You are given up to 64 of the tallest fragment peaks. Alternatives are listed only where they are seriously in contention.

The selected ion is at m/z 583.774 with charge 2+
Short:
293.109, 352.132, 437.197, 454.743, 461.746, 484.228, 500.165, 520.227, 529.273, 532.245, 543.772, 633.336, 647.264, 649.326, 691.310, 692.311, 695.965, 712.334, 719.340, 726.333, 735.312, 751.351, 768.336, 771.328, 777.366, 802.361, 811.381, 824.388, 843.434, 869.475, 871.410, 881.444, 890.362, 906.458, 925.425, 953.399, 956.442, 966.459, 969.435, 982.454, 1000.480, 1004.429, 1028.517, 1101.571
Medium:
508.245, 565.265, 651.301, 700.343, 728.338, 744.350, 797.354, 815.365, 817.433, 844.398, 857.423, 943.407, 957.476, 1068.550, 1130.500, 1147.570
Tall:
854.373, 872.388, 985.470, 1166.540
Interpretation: ALDHAGYSGLY, probability 99%
PTMs: none
Chemical formula: C53H75N13O17
Theoretical neutral mass: 1165.5404 Da
Share of listed intensity explained: 56%
Neutral mass: 1165.533 Da
Labelled peaks: 437.197 = b4 | 484.228 = b10-H2O++ | 508.245 = b5 | 565.265 = b6 | 700.343 = a7 | 712.334 = y7-H2O | 728.338 = b7 | 797.354 = b8-H2O | 815.365 = b8 | 844.398 = a9 | 854.373 = b9-H2O | 872.388 = b9 | 957.476 = a10 | 982.454 = y9 | 985.470 = b10 | 1166.540 = prec

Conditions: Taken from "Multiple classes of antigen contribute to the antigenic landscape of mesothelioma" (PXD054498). In terms of species, the sample is from Homo sapiens. Conditions of this sample: material: pleural effusion cells; clinical group: epithelioid malignant pleural mesothelioma; extract: HLA class I peptides (W6/32 immunoprecipitation). Sample preparation did not include digestion with a protease. Spectra were acquired on Bruker Daltonics timsTOF series.